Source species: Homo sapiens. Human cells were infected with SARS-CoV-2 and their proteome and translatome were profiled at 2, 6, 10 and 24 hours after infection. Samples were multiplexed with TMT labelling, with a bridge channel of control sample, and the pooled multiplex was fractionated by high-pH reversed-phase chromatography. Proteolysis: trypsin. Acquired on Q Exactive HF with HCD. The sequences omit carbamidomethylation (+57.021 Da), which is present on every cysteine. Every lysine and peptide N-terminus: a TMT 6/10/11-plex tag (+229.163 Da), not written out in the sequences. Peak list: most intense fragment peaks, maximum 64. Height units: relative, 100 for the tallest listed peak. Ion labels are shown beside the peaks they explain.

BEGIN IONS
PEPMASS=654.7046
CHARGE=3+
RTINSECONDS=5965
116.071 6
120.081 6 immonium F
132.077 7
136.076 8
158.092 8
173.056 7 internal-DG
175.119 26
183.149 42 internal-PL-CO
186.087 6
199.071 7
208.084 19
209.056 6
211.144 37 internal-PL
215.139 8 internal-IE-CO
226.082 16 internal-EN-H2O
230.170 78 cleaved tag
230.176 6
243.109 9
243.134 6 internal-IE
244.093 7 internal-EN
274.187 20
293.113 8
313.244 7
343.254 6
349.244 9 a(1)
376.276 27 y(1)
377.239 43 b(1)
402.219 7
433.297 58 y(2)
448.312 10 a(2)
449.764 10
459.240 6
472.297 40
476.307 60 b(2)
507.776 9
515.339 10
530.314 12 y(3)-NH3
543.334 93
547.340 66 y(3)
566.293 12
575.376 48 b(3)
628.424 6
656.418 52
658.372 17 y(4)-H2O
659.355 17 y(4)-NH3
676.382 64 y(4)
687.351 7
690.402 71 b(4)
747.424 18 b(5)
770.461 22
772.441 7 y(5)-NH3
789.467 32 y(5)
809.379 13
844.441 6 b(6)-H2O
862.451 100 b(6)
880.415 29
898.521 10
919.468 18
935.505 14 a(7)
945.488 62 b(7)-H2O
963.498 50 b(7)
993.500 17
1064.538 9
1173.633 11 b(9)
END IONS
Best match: FVVDGDTPLIENGK [firm]
Mods: only the fixed ones
Precursor mass error: +2.3 ppm
Explained intensity: 66%
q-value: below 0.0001
Measured neutral mass: 1961.092 Da
Order taken from the database: P8-L9